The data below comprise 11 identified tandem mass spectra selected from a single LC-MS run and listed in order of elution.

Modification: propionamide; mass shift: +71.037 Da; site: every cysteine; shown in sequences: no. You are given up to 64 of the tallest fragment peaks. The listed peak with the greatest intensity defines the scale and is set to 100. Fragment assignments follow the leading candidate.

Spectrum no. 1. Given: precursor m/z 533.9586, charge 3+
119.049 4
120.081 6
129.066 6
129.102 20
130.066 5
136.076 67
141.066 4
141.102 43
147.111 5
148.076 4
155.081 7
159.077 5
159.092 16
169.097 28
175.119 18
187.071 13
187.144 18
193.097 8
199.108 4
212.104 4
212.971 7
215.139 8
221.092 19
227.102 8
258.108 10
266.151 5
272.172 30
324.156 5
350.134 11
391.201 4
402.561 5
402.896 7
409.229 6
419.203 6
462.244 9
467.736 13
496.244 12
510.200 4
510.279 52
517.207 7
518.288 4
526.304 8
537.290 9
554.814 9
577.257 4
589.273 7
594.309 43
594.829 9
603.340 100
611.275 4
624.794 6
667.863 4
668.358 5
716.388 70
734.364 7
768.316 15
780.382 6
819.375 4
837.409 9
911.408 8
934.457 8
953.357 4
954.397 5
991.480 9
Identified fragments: {"y1": 175.119, "y2": 272.172, "y10²⁺": 526.304, "y11²⁺": 554.814, "y12²⁺": 603.340, "y13²⁺": 667.863, "y14²⁺": 716.388, "y15³⁺": 510.279, "b2": 169.097, "b3": 266.151, "y12-NH3²⁺": 594.829, "a2": 141.102, "int. GPG": 212.104, "int. PPE": 324.156, "y13²⁺ 13C": 668.358}
Match: APPEPGPGASPTLRPR (confidence 0.90)
Calculated mass: 1598.8529 Da
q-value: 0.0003
Measured neutral mass: 1598.854 Da
Probable second peptide in the scan: YGEAGEGPGWGGAHPR/3 at m/z 533.24, with b2 221.092, b3 350.134, y3 409.229, y5 537.290, y6 594.309, y8 837.409, y10 991.480

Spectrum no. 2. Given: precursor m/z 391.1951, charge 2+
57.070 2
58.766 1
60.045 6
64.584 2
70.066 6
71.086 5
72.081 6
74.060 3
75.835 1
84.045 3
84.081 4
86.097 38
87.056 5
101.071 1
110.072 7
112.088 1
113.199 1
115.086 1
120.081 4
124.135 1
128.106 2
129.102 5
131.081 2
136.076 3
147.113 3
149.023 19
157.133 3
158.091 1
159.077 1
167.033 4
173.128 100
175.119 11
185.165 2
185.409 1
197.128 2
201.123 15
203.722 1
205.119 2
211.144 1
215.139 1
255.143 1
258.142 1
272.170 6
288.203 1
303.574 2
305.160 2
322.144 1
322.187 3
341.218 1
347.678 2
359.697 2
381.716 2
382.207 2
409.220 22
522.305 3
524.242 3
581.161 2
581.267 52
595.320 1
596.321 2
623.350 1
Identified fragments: {"y1": 175.119, "y2": 322.187, "y3": 409.220, "y4": 524.242, "y5": 581.267, "y6²⁺": 347.678, "b2": 201.123, "b3": 258.142, "y1-NH3": 158.091, "y2-NH3": 305.160, "a1": 60.045, "a2": 173.128, "L/I immonium": 86.097, "R-NH3 immonium": 112.088, "F immonium": 120.081}
Match: SLGDSFR (confidence 0.99)
Calculated mass: 780.3766 Da
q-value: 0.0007
Measured neutral mass: 780.376 Da

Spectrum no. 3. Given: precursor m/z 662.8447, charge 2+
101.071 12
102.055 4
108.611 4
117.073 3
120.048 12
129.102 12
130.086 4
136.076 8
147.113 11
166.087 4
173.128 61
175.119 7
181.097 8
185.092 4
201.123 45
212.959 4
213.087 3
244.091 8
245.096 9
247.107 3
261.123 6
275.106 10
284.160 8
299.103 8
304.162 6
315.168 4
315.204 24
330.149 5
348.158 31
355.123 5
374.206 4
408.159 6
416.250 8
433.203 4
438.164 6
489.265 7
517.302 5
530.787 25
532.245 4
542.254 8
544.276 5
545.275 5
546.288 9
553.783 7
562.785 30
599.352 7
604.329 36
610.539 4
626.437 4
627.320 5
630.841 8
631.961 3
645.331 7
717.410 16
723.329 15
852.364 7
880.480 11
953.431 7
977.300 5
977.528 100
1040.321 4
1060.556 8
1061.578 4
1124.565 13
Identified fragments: {"y1": 147.113, "y3": 315.204, "y4": 416.250, "y5": 517.302, "y6": 604.329, "y7": 717.410, "y8": 880.480, "y9": 977.528, "y9²⁺": 489.265, "y10": 1124.565, "y10²⁺": 562.785, "b2": 201.123, "b3": 348.158, "y1-H2O": 129.102, "y1-NH3": 130.086, "y10-CH4SO²⁺": 530.787, "y10-H2O²⁺": 553.783, "b3-CH4SO": 284.160, "b3-H2O": 330.149, "b5-CH4SO": 544.276, "a2": 173.128, "parent-CH4SO²⁺": 630.841, "int. M[+15.9949]P": 245.096, "int. PY": 261.123, "int. PYI": 374.206, "int. M[+15.9949]PY": 408.159, "Y immonium": 136.076}
Match: TVM[+15.9949]PYISTTPAK (confidence 0.99)
Calculated mass: 1323.6744 Da
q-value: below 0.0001
Measured neutral mass: 1323.675 Da

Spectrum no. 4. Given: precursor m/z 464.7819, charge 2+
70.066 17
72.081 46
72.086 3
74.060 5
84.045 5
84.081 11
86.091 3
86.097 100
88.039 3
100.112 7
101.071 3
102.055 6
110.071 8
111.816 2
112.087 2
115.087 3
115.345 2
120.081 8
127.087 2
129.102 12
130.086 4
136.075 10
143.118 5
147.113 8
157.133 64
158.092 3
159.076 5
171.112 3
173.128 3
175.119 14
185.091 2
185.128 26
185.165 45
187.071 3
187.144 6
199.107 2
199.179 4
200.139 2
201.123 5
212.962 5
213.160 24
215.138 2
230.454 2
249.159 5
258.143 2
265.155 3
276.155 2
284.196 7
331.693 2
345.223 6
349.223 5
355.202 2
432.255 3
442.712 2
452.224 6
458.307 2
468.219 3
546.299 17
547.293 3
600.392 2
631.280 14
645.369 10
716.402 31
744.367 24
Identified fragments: {"y1": 175.119, "y3": 345.223, "y4": 432.255, "y5": 546.299, "y6": 645.369, "y7": 716.402, "b2": 213.160, "b3": 284.196, "y1-NH3": 158.092, "a2": 185.165, "int. AV-CO": 143.118, "int. LA-CO": 157.133, "int. AV": 171.112, "int. SI-CO": 173.128, "int. LA": 185.128, "int. SI": 201.123, "int. SIG": 258.143, "V immonium": 72.081, "L/I immonium": 86.097, "R-NH3 immonium": 112.087}
Match: VLAVNSIGR (confidence 0.99)
Calculated mass: 927.5502 Da
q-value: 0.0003
Measured neutral mass: 927.549 Da

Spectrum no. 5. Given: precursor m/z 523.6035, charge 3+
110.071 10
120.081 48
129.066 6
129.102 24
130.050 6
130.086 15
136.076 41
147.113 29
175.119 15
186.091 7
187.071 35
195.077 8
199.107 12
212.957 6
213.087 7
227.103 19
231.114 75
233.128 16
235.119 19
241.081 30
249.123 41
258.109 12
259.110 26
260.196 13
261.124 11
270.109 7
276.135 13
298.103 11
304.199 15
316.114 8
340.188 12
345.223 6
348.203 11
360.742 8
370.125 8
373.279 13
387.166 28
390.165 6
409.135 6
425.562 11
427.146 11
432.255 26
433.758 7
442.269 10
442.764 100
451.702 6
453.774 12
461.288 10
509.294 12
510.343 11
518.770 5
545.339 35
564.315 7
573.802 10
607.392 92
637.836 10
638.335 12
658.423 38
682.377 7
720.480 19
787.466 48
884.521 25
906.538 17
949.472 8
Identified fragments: {"y1": 147.113, "y2": 260.196, "y3": 373.279, "y4": 510.343, "y5": 607.392, "y5²⁺": 304.199, "y6": 720.480, "y6²⁺": 360.742, "y8": 906.538, "y8²⁺": 453.774, "y1-H2O": 129.102, "y1-NH3": 130.086, "y9-H2O²⁺": 509.294, "y11-H2O²⁺": 637.836, "y11-NH3²⁺": 638.335, "b2-H2O": 259.110, "b3-H2O": 387.166, "a2": 249.123, "int. EEG-H2O": 298.103, "int. EEG": 316.114, "int. ELP": 340.188, "int. LPH": 348.203, "int. LPHL": 461.288, "H immonium": 110.071, "F immonium": 120.081}
Match: EFQEEGELPHLLK (confidence 0.99)
Calculated mass: 1567.7882 Da
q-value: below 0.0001
Measured neutral mass: 1567.789 Da

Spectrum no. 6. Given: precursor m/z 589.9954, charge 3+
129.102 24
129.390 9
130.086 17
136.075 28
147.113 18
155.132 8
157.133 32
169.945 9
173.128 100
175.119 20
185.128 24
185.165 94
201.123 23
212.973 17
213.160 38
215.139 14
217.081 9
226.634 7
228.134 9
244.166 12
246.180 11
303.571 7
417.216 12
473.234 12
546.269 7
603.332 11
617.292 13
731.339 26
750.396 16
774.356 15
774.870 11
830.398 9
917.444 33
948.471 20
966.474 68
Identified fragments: {"y1": 175.119, "y3": 417.216, "y4": 546.269, "y5": 617.292, "y6": 731.339, "y7": 830.398, "y8": 917.444, "b2": 185.128, "a2": 157.133}
Match: ALIVLNNLSVNAENQR (confidence 0.99)
Calculated mass: 1766.9639 Da
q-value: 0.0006
Measured neutral mass: 1766.964 Da

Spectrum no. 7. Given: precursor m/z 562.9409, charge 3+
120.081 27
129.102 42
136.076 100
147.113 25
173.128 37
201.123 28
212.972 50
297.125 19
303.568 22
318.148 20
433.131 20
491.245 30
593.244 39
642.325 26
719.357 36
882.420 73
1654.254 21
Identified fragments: {"y1": 147.113, "y4": 491.245, "y6": 719.357, "y7": 882.420, "b6": 593.244, "y1-H2O": 129.102, "b7-CH4SO": 642.325, "int. M[+15.9949]GI": 318.148, "Y immonium": 136.076}
Match: GAM[+15.9949]GIM[+15.9949]LVYDITNEK (confidence 0.90)
Calculated mass: 1685.8004 Da
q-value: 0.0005
Measured neutral mass: 1685.801 Da

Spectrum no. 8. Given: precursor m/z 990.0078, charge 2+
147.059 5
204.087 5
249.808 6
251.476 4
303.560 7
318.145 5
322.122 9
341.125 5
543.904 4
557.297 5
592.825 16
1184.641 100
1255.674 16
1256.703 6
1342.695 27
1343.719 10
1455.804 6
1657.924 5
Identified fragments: {"y11": 1184.641, "y11²⁺": 592.825, "y12": 1255.674, "y13": 1342.695, "y14": 1455.804, "b2": 322.122}
Match: FCTTLSAPPLQTTGPFAR (confidence 0.90)
Calculated mass: 1977.9982 Da
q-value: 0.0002
Measured neutral mass: 1978.001 Da

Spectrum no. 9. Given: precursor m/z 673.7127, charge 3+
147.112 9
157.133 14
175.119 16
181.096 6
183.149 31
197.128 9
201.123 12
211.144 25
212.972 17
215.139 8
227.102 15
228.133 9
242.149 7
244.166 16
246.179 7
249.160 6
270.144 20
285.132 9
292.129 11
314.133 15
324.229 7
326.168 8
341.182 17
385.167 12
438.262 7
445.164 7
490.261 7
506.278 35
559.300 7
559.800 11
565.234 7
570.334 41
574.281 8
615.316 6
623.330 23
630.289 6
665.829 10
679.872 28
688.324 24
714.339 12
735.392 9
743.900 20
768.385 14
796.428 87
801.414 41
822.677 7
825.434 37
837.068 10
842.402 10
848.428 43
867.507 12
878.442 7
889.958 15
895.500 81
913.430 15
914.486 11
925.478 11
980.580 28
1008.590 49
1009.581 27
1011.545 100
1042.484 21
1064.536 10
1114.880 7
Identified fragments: {"y1": 147.112, "y2": 244.166, "y5": 574.281, "y6": 688.324, "y7": 801.414, "y8": 914.486, "y9": 1011.545, "y9²⁺": 506.278, "b5": 570.334, "b7": 796.428, "b8": 895.500, "b9": 1008.590, "a8": 867.507, "a9": 980.580, "int. LP-CO": 183.149, "int. SL": 201.123, "int. LP": 211.144, "int. PE": 227.102, "int. LN": 228.133, "int. LPI": 324.229, "int. PEV": 326.168, "int. NSNE": 445.164}
Match: RVNSLPEVLPILNSNEPK (confidence 0.99)
Calculated mass: 2018.1160 Da
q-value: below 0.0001
Measured neutral mass: 2018.116 Da
Probable second peptide in the scan: ALDREEQAEYQLQVTLETENRR/4 at m/z 673.59, with y1 175.119, b6 714.339, b7 842.402, b8 913.430, b9 1042.484

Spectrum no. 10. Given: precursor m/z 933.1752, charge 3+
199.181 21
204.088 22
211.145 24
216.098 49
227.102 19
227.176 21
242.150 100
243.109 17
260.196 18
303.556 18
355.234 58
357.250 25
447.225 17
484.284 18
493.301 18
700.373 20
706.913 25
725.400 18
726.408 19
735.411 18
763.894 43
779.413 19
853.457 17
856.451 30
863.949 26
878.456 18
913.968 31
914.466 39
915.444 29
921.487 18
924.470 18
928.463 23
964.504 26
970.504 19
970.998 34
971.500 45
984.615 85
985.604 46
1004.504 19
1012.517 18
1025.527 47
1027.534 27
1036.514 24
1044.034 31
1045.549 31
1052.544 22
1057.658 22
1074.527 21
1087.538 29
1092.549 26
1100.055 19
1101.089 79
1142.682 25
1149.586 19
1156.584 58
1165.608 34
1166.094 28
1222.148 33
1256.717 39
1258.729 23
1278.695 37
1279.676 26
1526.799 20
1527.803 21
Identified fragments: {"y2": 260.196, "y12²⁺": 706.913, "y17²⁺": 1052.544, "y18²⁺": 1101.089, "y19²⁺": 1165.608, "y20²⁺": 1222.148, "y21²⁺": 1278.695, "b2": 242.150, "b3": 355.234, "b15²⁺": 913.968, "b18²⁺": 1092.549, "b19²⁺": 1156.584, "y16-NH3²⁺": 970.504, "y17-NH3²⁺": 1044.034, "b15²⁺ 13C": 914.466, "y16-NH3²⁺ 13C": 970.998, "y16-NH3²⁺ 13C2": 971.500}
Match: LQLLEPFDKWDGRDLEDLQILIK (confidence 0.90)
Calculated mass: 2796.5062 Da
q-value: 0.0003
Measured neutral mass: 2796.504 Da

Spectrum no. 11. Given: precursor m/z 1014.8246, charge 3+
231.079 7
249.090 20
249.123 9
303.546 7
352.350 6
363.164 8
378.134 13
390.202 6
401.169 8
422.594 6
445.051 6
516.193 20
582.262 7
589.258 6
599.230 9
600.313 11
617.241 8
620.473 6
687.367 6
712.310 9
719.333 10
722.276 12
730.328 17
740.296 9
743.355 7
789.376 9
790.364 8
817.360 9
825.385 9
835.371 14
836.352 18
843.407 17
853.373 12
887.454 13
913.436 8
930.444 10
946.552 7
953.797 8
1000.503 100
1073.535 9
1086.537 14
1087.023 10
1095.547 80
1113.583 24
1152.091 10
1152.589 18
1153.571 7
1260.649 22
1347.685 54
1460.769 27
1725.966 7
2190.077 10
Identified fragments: {"y4": 582.262, "y5": 719.333, "y6": 790.364, "y8": 1000.503, "y9": 1113.583, "y10": 1260.649, "y11": 1347.685, "y12": 1460.769, "y19": 2190.077, "y19²⁺": 1095.547, "y20²⁺": 1152.091, "b2": 249.090, "b3": 378.134, "b6": 740.296, "b7": 853.373, "y19-H2O²⁺": 1086.537, "y19-NH3²⁺": 1087.023, "b2-H2O": 231.079, "b6-H2O": 722.276, "b7-CH4SO": 789.376, "b7-H2O": 835.371, "b7-NH3": 836.352, "a7": 825.385, "int. TF": 249.123, "int. NTF": 363.164, "int. PTSD": 401.169, "int. PTSDD": 516.193, "int. PTSDDT": 617.241, "y20²⁺ 13C": 1152.589}
Match: M[+15.9949]TENTFIPTSDDTLISFLPLAHMFER (confidence 0.90)
Calculated mass: 3041.4514 Da
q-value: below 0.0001
Measured neutral mass: 3041.452 Da

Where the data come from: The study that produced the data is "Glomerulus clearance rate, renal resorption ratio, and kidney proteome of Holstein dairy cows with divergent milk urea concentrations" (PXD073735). The sample was taken from Bos taurus. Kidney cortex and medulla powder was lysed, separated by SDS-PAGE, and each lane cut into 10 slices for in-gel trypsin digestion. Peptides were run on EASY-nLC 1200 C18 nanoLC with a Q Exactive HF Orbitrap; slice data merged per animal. Sample conditions: strain: German Holstein; material: kidney cortex and medulla; medium: total mixed ration, 15% crude protein. Protein digestion was performed with trypsin. Spectra were acquired on Q Exactive HF.